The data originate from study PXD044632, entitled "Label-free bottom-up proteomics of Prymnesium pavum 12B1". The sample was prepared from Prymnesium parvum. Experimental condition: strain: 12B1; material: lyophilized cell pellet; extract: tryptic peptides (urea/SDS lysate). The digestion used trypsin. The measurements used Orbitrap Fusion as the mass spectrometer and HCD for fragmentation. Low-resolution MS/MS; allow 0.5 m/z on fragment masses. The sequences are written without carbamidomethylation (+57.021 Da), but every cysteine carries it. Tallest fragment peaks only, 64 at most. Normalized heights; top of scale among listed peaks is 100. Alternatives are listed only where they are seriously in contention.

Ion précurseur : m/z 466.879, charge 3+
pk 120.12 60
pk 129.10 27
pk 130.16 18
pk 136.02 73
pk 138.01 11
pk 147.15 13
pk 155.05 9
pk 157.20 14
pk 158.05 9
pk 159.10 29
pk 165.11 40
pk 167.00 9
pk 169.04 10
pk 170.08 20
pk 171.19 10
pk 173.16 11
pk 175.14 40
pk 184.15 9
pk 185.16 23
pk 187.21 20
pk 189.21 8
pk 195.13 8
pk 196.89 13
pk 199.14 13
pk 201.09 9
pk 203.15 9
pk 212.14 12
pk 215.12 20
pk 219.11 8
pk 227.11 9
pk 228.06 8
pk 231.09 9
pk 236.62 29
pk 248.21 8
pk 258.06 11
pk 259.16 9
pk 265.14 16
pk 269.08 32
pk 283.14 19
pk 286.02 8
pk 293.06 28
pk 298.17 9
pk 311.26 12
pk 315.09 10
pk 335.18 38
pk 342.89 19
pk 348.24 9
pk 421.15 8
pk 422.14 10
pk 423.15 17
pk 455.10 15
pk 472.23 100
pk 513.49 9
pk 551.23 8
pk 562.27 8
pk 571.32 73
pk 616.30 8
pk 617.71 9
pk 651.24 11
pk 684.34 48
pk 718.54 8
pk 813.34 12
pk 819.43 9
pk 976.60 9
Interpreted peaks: 175.14 = y1 | 335.18 = y2 | 472.23 = y3 | 236.62 = y3(2+) | 571.32 = y4 | 286.02 = y4(2+) | 684.34 = y5 | 342.89 = y5(2+) | 813.34 = y6 | 976.60 = y7 | 562.27 = y8(2+) | 423.15 = b3 | 258.06 = b2-H2O | 248.21 = a2 | 120.12 = Imm-F | 136.02 = Imm-Y
Interpretation: M(ox)QFYEIVHCR (99%)
Modifications: oxidation on M1; Elemental formula: C61H91N17O17S2; Matched intensity: 46%; Bond coverage: 8 of 9; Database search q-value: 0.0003; Protein: Major facilitator superfamily (MFS) profile domain-containing protein (AB1Y20_006015, A0AB34J220); Protein positions: 490-499; Organism: Prymnesium parvum; Observed mass: 1397.615 Da; Order not shown by the fragments: M1-Q2